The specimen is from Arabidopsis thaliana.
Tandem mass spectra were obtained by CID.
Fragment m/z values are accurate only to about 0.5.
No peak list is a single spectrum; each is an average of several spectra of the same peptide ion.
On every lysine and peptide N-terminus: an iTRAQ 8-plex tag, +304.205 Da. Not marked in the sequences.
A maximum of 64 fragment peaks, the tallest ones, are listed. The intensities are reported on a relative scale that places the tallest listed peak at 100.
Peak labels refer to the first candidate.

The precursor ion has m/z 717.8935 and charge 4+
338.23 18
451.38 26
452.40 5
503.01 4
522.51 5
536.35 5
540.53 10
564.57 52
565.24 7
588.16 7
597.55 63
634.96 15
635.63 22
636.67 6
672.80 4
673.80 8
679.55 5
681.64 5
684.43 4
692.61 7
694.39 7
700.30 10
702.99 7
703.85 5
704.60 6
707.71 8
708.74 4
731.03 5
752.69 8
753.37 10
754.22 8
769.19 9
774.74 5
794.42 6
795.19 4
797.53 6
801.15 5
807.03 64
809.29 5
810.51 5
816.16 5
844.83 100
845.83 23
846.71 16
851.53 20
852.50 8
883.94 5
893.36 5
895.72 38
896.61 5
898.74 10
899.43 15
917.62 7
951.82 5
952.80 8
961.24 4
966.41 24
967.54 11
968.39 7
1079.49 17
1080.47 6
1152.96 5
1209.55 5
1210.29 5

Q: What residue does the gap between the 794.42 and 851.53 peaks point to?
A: The gap is 57.11, which matches glycine (G), residue mass 57.02.

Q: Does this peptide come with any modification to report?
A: No.

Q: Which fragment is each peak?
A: 338.23 -> y_2 +YR, 451.38 -> y_3 +I, 564.57 -> y_4 +I, 679.55 -> y_5 +D, 794.42 -> y_6 +D, 851.53 -> y_7 +G, 966.41 -> y_8 +D, 1079.49 -> y_9 +I, 540.53 -> y_9++, 704.60 -> b_5, 753.37 -> b_12++, 810.51 -> b_13++ +N, 895.72 -> b_15++ +AV, 452.40 -> y_3 M+1, 852.50 -> y_7 M+1, 967.54 -> y_8 M+1, 1080.47 -> y_9 M+1

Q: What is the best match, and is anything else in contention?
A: AAVSALQHQPVVNAVIDGDDIIYR
Match probability: 0.99

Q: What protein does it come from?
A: Dihydrolipoyllysine-residue succinyltransferase component of 2-oxoglutarate dehydrogenase complex 1, mitochondrial (At5g55070, Q9FLQ4), residues 300 to 323 (other genes whose proteins hold it: 1).

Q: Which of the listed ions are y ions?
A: y2, y3, y4, y5, y6, y7, y8 and y9.